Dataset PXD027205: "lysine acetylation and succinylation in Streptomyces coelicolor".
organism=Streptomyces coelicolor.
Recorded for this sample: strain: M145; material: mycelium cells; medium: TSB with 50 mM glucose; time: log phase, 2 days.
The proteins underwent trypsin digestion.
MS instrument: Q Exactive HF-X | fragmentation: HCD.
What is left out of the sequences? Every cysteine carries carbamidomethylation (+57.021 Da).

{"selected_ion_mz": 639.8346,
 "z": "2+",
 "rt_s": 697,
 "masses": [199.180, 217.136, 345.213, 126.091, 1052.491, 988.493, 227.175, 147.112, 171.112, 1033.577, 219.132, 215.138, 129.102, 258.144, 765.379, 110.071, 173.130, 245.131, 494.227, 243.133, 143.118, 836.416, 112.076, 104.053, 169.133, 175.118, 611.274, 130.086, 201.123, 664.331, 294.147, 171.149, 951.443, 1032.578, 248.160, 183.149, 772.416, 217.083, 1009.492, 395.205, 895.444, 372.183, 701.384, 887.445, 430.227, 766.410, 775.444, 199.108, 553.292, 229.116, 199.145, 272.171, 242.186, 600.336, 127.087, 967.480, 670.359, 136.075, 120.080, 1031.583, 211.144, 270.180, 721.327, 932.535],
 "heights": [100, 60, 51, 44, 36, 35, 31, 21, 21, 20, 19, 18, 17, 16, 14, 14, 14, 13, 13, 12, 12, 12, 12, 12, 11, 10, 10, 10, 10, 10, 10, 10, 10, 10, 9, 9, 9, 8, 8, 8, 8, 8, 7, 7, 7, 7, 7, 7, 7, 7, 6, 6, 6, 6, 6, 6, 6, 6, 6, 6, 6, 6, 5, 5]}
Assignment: IITDATK(+42.01)AEM(+15.99)K (0.99)
Chemical formula: C54H95N13O20S; Error: +0.7 ppm; Matched intensity: 46%; Bonds covered: 8 of 10; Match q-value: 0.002; From protein: Ketol-acid reductoisomerase (NADP(+)) 1 (ilvC1, Q9Z565); Organism: Streptomyces coelicolor
Explained peaks:
y1	147.112
y2	294.147
y4	494.227
y5	664.331
y6	765.379
y7	836.416
y8	951.443
y9	1052.491
b2	227.175
y1-H2O	129.102
y1-NH3	130.086
y4-CH4SO	430.227
y5-CH4SO	600.336
y6-CH4SO	701.384
y7-CH4SO	772.416
y8-CH4SO	887.445
y9-CH4SO	988.493
a2	199.180
immonium M	104.053
immonium K(ac)-NH3	126.091
immonium K(ac)	143.118